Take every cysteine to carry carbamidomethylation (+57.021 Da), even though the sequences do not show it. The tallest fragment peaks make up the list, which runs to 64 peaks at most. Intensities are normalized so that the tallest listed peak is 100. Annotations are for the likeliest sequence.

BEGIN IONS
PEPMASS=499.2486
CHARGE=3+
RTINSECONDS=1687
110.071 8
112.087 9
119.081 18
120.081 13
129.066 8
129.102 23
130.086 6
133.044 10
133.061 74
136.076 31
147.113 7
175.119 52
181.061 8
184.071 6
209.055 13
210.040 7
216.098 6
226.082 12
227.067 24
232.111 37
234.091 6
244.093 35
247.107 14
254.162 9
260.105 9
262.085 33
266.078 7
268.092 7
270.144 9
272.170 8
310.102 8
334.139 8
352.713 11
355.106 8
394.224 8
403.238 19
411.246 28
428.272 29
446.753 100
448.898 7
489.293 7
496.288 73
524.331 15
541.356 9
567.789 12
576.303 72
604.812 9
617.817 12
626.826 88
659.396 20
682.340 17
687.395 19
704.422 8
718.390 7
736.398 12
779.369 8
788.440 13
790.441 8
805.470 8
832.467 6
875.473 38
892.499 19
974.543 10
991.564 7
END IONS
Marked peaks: y1 +R at 175.119, y3 +PR at 428.272, y4 +L at 541.356, y5 +Y at 704.422, y5(2+) at 352.713, y6 +T at 805.470, y6(2+) at 403.238, y7 +S at 892.499, y7(2+) at 446.753, y8 +V at 991.564, y8(2+) at 496.288, y9(2+) +C at 576.303, y10(2+) +T at 626.826, b2 +DQ at 244.093, y3-17 at 411.246, y4-17 at 524.331, y5-17 at 687.395, y6-17 at 788.440, y7-17 at 875.473, y8-17 at 974.543, y9-17(2+) at 567.789, y10-18(2+) at 617.817, y11-17(2+) at 682.340, b2-18 at 226.082, b2-17 at 227.067, a2 at 216.098, internal CV-28 at 232.111, internal TC-28 at 234.091, internal PR at 254.162, internal CV at 260.105, internal TC at 262.085, immonium R-17 at 112.087, immonium C(cam) at 133.044, immonium Y at 136.076
Best candidate: DQTCVSTYLPRR (confidence 99%)
Mods: only the fixed ones | Chemical formula: C62H102N20O21S | Monoisotopic mass: 1494.7249 Da | Matched intensity: 71% | Cleavages seen: 9 of 11 | Neutral mass: 1494.724 Da

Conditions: Recorded for this sample: run type: standard. The peptide ions were fragmented by HCD. Material: synthetic peptides.